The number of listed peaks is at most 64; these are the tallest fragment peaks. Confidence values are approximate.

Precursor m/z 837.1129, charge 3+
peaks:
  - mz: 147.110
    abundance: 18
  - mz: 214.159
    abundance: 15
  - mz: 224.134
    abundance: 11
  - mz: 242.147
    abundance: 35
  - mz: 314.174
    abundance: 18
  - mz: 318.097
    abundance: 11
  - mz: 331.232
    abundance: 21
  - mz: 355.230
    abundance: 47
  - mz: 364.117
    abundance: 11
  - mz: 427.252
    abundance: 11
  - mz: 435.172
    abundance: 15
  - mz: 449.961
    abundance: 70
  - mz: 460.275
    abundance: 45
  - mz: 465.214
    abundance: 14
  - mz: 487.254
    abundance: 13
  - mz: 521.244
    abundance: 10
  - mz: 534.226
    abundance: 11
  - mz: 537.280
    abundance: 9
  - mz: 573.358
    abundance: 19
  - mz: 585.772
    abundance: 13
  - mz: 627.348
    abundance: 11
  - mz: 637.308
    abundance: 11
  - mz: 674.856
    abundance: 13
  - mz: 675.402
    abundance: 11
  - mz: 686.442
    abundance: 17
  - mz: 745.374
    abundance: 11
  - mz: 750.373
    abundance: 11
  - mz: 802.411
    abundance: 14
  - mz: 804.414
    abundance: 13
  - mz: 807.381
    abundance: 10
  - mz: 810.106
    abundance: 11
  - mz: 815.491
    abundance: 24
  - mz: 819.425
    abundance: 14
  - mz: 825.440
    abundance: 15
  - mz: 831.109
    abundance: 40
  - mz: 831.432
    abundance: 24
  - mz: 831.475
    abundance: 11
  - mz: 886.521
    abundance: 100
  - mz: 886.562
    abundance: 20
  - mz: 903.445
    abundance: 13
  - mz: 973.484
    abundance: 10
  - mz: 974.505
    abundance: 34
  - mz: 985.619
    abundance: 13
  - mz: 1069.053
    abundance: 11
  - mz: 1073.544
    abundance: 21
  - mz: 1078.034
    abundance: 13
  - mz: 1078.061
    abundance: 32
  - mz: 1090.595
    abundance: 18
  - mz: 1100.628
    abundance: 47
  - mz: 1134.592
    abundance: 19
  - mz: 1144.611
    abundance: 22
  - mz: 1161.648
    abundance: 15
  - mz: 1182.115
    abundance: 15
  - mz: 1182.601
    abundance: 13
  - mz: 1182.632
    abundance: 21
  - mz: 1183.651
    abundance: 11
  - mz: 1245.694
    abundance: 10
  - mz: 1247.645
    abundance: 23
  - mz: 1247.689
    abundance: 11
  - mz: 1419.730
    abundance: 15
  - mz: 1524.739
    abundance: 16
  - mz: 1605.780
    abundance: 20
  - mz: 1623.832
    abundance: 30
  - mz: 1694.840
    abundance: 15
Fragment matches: 147.110 = y1 +K; 331.232 = y3 +AI; 460.275 = y4 +E; 573.358 = y5 +I; 686.442 = y6 +L; 815.491 = y7 +E; 886.521 = y8 +A; 1100.628 = y10 +DV; 1247.645 = y11 +M[Oxidation]; 674.856 = y12^2+ +T; 1419.730 = y13 +A; 1078.061 = y20^2+; 1134.592 = y21^2+ +L; 242.147 = b2 +QL; 355.230 = b3 +L; 819.425 = b7; 1090.595 = b10 +TAV; 1161.648 = b11 +A; 1524.739 = b14 +TM[Oxidation]D; 1623.832 = b15 +V; 1694.840 = b16 +A; 1182.115 = b22^2+; 1183.651 = y11-CH4SO; 1069.053 = y20-H2O^2+; 1182.632 = y22-NH3^2+; 802.411 = b7-NH3; 903.445 = b8-NH3; 974.505 = b9-NH3; 487.254 = b9-H2O^2+; 1073.544 = b10-NH3; 537.280 = b10-NH3^2+; 1144.611 = b11-NH3; 1605.780 = b15-H2O; 831.109 = p-H2O^3+; 831.432 = p-NH3^3+; 364.117 = internal TM[Oxidation]D; 427.252 = internal AELI
Likeliest peptide: QLLPTEHTAVATM[Oxidation]DVAELIEAIK - 99%
Molecular formula: C110H185N27O37S | Matched intensity: 69% | Precursor neutral mass: 2508.317 Da

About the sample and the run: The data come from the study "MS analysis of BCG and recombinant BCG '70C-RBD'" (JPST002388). Sauton medium cultures; culture filtrate and cell lysate separated by SDS-PAGE; 40 and 60 kDa bands excised, reduced, alkylated, in-gel trypsin digestion; nanoLC on TripleTOF 5600+ in data-dependent mode. Sample details: organism: Mycobacterium bovis BCG; medium: Sauton medium; extract: SDS-PAGE gel band, in-gel trypsin digest. enzyme=trypsin. Source instrument: TripleTOF 5600.